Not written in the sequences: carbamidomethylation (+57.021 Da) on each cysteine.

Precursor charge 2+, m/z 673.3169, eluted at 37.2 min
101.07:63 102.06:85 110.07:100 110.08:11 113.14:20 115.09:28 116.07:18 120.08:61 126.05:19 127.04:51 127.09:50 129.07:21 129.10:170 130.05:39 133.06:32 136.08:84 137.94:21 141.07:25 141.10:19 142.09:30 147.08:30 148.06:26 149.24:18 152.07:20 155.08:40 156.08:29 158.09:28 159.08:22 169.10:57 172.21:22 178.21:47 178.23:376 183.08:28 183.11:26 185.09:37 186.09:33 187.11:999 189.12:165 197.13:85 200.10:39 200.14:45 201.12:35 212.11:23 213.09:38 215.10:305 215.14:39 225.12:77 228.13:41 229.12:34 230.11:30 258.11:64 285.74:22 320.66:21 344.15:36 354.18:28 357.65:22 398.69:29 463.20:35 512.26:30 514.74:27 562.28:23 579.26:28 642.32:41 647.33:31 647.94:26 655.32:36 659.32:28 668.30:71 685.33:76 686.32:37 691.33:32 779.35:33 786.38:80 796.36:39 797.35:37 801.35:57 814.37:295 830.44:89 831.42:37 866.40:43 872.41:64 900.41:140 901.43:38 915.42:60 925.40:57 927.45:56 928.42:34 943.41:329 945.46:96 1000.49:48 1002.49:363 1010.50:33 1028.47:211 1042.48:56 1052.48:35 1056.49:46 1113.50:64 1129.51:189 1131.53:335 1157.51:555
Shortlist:
- DVEGDREVQELG: confident
Elemental formula: C54H88N16O24
Calculated monoisotopic mass: 1344.6157 Da
Precursor error: +2.6 ppm
Cleavages seen: 7 of 11
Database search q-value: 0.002
Taxon: Hordeum vulgare
Interpreted peaks:
  101.07 immonium Q
  102.06 immonium E
  187.11 a2
  189.12 y2
  200.14 internal-VQ-CO
  201.12 internal-VE-CO
  215.10 b2
  228.13 internal-VQ
  229.12 internal-VE
  230.11 internal-QE-CO
  258.11 internal-QE
  344.15 b3
  514.74 b9(2+)
  579.26 b10(2+)
  830.44 y7
  872.41 a8
  900.41 b8
  927.45 y8-H2O
  945.46 y8
  1002.49 y9
  1028.47 b9
  1129.51 a10
  1131.53 y10
  1157.51 b10

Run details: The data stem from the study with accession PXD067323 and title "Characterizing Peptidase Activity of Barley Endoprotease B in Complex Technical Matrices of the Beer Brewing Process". Species listed for the study: Hordeum vulgare subsp. vulgare and Komagataella phaffii. The study characterises the cleavage specificity of recombinant barley endoprotease B, secreted by Komagataella phaffii, in four brewing matrices (raw barley, malt, wort and beer). Matrix extracts were incubated in triplicate with the enzyme or with water as a reference. Released peptides were analysed by peptidomics to derive cleavage motifs and gluten peptide hydrolysis. Enzyme: none (no digestion step). Measured on Orbitrap Fusion Lumos (HCD).